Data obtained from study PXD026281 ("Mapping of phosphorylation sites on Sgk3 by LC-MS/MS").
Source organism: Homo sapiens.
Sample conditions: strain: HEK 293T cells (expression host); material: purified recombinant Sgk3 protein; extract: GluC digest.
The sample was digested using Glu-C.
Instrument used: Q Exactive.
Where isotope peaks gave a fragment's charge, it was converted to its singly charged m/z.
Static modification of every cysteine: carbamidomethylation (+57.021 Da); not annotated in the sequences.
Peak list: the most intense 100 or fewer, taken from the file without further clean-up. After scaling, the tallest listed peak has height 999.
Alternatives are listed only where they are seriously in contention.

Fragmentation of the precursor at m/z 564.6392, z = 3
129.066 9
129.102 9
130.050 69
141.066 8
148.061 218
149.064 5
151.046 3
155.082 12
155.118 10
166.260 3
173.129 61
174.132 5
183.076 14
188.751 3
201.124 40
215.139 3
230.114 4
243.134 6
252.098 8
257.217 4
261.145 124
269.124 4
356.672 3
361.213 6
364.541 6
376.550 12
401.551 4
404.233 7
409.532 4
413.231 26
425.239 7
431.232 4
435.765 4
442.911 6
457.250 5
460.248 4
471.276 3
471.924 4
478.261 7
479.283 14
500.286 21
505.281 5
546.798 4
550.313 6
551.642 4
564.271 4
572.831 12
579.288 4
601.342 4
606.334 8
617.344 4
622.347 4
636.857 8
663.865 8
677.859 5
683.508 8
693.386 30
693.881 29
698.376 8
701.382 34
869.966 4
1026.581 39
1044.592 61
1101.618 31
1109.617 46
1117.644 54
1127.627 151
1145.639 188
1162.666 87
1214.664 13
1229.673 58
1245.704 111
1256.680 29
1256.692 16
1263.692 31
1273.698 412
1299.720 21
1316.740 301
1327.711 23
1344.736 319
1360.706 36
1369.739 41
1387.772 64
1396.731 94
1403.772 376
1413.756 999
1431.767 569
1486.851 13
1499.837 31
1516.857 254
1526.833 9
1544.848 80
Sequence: none found
Measured neutral mass: 1690.896 Da